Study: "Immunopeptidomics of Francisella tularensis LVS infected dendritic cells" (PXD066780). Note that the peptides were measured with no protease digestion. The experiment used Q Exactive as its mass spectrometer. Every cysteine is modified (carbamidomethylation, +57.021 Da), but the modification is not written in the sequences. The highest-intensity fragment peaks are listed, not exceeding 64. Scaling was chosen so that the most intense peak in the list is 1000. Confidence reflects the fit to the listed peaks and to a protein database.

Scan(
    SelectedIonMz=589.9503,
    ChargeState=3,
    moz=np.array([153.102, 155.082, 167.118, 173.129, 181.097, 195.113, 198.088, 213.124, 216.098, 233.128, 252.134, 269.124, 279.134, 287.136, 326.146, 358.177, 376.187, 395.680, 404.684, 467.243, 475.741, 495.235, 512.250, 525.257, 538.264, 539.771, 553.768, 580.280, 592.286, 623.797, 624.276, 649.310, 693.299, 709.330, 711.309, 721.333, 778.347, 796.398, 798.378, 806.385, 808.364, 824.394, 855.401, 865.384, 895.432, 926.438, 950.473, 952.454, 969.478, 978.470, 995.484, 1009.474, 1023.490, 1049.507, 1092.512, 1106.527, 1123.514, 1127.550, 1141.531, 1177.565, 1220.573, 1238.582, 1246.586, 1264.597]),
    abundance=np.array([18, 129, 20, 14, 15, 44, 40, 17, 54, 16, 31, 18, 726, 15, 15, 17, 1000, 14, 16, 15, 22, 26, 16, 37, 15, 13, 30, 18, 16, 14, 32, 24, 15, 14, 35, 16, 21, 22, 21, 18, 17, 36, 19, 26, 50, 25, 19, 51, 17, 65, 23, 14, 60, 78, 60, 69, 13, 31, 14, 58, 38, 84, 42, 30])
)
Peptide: GPPPYHESLAGASQPPY
Confidence in the match: 99%
Modified residues: none
Formula: C81H114N20O25
Error: +1.5 ppm
Explained intensity: 80%
Cleavages seen: 13 of 16
Protein: Protein shisa-5 (Shisa5, Q9D7I0)
Protein positions: 207-223
Taxon: Mus musculus
Measured neutral mass: 1766.829 Da
Order not fixed by the main ion series: G1-P2, P4-Y5, P16-Y17
Fragment assignments: 279.134 (y(2)), 376.187 (y(3)), 155.082 (b(2)), 252.134 (b(3)), 512.250 (b(5)), 649.310 (b(6)), 778.347 (b(7)), 865.384 (b(8)), 978.470 (b(9)), 1049.507 (b(10)), 525.257 (b(10)++), 1106.527 (b(11)), 553.768 (b(11)++), 1177.565 (b(12)), 1264.597 (b(13)), 358.177 (y(3)-H2O), 1238.582 (y(12)-H2O), 798.378 (y(15)-H2O++), 580.280 (b(12)-H2O++), 1246.586 (b(13)-H2O), 623.797 (b(13)-H2O++), 950.473 (a(9)), 167.118 (internal-PP-CO), 195.113 (internal-PP), 198.088 (internal-SQ-H2O), 216.098 (internal-SQ), 269.124 (internal-ASQ-H2O), 287.136 (internal-ASQ), 495.235 (internal-PPYH), 592.286 (internal-PPPYH), 624.276 (internal-PPYHE), 711.309 (internal-PPYHES), 721.333 (internal-PPPYHE)